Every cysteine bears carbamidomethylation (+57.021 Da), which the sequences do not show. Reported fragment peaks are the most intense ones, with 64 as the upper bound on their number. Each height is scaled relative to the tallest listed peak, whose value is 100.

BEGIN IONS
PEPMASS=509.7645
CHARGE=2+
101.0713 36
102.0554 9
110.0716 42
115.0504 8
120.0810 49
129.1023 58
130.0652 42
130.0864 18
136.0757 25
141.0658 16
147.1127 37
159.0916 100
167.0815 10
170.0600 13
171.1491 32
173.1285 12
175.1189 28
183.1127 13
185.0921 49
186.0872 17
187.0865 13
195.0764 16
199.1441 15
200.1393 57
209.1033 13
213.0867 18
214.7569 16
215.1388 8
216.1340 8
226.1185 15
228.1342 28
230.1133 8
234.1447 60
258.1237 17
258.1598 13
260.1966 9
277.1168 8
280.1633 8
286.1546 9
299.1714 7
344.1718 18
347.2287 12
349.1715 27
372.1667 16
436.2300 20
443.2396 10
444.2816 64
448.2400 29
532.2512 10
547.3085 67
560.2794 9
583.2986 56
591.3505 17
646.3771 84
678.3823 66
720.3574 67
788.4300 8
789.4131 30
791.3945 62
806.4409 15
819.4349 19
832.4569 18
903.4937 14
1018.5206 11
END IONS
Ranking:
* NLAHFFNR	almost certain
Mods: none; Precursor mass error: -0.0 ppm; Intensity explained: 25%; Backbone bonds with an ion: 5 of 7; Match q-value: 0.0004; Neutral mass: 1017.514 Da; Order not shown by the fragments: N1-L2, F6-N7
Marked peaks:
m/z 720.3574: y5
m/z 791.3945: y6
m/z 200.1393: a2
m/z 583.2986: b5
m/z 120.0810: Imm-F
m/z 110.0716: Imm-H
m/z 228.1342: b2
m/z 175.1189: y1
m/z 436.2300: b4
m/z 1018.5206: parent
m/z 299.1714: b3

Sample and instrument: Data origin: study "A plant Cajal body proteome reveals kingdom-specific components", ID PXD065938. Sampled organism(s): Nicotiana benthamiana. Experimental condition: material: leaf; extract: streptavidin-enriched biotinylated proteins; treatment: biotin labelling; method: Q Exactive HF, top7; pooled peak list. Enzyme: trypsin. Peaks come from MaxQuant's processed lists, in which most multiply charged fragments are given as 1+.